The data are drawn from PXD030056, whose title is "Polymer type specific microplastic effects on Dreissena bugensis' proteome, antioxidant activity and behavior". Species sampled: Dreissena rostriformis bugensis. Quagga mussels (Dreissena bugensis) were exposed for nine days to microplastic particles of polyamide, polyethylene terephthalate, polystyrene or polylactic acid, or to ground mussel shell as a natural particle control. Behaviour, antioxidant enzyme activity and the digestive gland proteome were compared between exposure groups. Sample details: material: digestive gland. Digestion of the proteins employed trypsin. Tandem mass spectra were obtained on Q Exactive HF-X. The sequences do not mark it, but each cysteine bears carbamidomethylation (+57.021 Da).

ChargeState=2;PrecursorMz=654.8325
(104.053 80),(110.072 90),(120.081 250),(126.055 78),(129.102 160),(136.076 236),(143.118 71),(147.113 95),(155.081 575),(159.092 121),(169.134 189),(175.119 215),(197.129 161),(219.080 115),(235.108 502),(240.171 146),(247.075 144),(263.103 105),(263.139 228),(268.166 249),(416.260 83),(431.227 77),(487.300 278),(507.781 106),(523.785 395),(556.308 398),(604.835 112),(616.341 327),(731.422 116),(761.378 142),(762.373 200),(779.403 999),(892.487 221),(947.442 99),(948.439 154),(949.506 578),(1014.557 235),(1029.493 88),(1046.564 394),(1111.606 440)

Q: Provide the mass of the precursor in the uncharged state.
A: Mass (neutral) 1307.650 Da, computed as (m/z − 1.00728) × 2.

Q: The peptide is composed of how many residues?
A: 11 residues long.

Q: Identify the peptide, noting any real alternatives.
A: DFPGIYEALQR
Estimated probability: 0.99
Could also be: n/a

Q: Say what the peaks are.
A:
| m/z | ion |
|---|---|
| 120.081 | imm F |
| 136.076 | imm Y |
| 155.081 | internal PG |
| 175.119 | y1 |
| 235.108 | a2 |
| 263.103 | b2 |
| 268.166 | internal PGI |
| 416.260 | y3 |
| 431.227 | internal PGIY |
| 487.300 | y4 |
| 523.785 | y9^2+ |
| 616.341 | y5 |
| 762.373 | y6-NH3 |
| 779.403 | y6 |
| 892.487 | y7 |
| 949.506 | y8 |
| 1046.564 | y9 |

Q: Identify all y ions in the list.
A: y1, y3, y4, y5, y6, y7, y8 and y9.